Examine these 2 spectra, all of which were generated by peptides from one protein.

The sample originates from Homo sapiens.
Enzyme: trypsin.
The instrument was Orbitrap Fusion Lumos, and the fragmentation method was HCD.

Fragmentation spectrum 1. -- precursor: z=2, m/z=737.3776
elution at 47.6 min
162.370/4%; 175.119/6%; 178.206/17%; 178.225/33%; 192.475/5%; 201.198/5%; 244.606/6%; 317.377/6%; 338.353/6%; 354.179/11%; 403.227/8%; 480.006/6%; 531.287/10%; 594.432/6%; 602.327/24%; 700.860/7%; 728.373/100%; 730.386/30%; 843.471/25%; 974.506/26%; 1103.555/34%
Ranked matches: {"QK(+114.04)EMLQAQLDR": "99%"}
Annotated peaks: 728.373 is precursor-H2O 2+; 1103.555 is y9; 730.386 is y6; 974.506 is y8; 843.471 is y7; 602.327 is y5; 354.179 is b2-NH3; 531.287 is y4; 403.227 is y3; 175.119 is y1

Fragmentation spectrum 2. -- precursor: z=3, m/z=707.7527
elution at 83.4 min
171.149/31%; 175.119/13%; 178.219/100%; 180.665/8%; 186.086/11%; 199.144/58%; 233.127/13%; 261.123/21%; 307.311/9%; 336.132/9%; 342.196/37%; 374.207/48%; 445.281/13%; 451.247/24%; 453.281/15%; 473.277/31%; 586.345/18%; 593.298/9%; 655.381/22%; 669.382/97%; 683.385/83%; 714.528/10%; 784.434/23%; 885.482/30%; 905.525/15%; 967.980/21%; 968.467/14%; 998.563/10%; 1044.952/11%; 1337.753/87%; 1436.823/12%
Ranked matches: {"VVLPYLVPK(+114.04)LTTPPVNTR": "99%"}
Annotated peaks: 669.382 is y11 2+; 1337.753 is y11; 683.385 is y6; 199.144 is b2; 374.207 is int LPY; 342.196 is y6 2+; 171.149 is a2; 473.277 is int VLPY; 885.482 is y8; 784.434 is y7; 655.381 is int PK(+114.04)LTT; 261.123 is int PY; 453.281 is int PK(+114.04)L; 905.525 is y15 2+; 175.119 is y1; 233.127 is int PY-CO; 1436.823 is y12; 998.563 is y9

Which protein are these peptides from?
Stalled ribosome sensor GCN1 (GCN1, Q92616).